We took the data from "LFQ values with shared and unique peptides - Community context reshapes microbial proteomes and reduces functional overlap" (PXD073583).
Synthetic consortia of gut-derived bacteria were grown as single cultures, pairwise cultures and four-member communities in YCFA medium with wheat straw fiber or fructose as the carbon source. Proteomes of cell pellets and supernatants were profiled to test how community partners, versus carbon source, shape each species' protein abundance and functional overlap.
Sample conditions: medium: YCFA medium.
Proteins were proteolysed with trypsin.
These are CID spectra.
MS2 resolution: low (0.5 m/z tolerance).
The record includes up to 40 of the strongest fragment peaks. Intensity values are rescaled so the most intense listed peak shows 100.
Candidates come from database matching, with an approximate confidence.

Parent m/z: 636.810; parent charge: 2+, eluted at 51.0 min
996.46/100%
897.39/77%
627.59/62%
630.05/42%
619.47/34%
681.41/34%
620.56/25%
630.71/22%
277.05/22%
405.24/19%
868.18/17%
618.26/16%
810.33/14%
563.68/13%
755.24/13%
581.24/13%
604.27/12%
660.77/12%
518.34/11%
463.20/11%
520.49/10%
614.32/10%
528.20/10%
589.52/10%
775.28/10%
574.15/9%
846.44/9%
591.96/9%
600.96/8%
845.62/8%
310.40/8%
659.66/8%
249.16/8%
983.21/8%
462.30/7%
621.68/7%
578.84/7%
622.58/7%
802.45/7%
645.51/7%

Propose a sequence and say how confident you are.
IYVSEYIDDR (high)

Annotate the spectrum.
996.46  y8
897.39  y7
627.59  precursor-18^2
681.41  y5
277.05  b2
405.24  y3
810.33  y6
755.24  b6
518.34  y4
463.20  b4
574.15  b5-18
249.16  a2
983.21  b8

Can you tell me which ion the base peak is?
For m/z 996.46, the assignment is y8: the last 8 residues (VSEYIDDR), charge 1+.

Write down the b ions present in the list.
b2, b4, b6 and b8.

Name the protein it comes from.
Fibro-slime domain-containing protein/pilin isopeptide linkage domain-containing protein (SAMN02745229_03512, A0A1M6DG74, Butyrivibrio fibrisolvens), residues 580 to 589.

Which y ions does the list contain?
y3, y4, y5, y6, y7 and y8.